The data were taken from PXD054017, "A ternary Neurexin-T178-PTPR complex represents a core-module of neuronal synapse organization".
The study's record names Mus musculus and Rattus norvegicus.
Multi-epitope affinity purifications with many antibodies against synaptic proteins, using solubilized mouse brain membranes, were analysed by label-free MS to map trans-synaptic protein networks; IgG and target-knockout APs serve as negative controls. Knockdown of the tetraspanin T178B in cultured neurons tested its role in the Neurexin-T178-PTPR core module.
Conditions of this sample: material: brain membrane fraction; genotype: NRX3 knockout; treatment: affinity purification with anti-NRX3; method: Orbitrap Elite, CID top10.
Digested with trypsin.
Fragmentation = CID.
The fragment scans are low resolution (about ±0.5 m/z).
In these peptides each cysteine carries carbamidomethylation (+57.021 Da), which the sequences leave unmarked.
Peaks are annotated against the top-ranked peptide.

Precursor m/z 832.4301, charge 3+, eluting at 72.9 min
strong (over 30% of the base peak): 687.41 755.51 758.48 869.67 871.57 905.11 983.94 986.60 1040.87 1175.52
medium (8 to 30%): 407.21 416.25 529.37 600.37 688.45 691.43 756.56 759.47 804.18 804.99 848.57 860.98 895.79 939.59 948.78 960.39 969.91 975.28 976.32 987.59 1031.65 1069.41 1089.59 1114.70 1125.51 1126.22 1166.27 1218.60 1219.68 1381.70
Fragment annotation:
mz,ion
416.25,y4
529.37,y5
600.37,y6
687.41,y7
758.48,y8
871.57,y9
986.60,y10
1114.70,y11
960.39,b9
1089.59,b10
1218.60,b11
1381.70,b12
691.43,b12++
755.51,b13++
869.67,b15++
905.11,b16++
948.78,b17++
983.94,b18++
1040.87,b19++
1069.41,b20++
1125.51,b21++
1175.52,b22++
939.59,b17-H2O++
1031.65,b19-H2O++
1166.27,b22-H2O++
688.45,y7 iso1
759.47,y8 iso1
987.59,y10 iso1
1219.68,b11 iso1
Candidate peptides:
1. ILQNSHGVE(-18.01)EEYQDLASALGLVK (0.30)
2. ILQNS(-18.01)HGVEEEYQDLASALGLVK (0.25)
3. ILQNSHGVEE(-18.01)EYQDLASALGLVK (0.20)
4. ILQNSHGVEEE(-18.01)YQDLASALGLVK (0.05)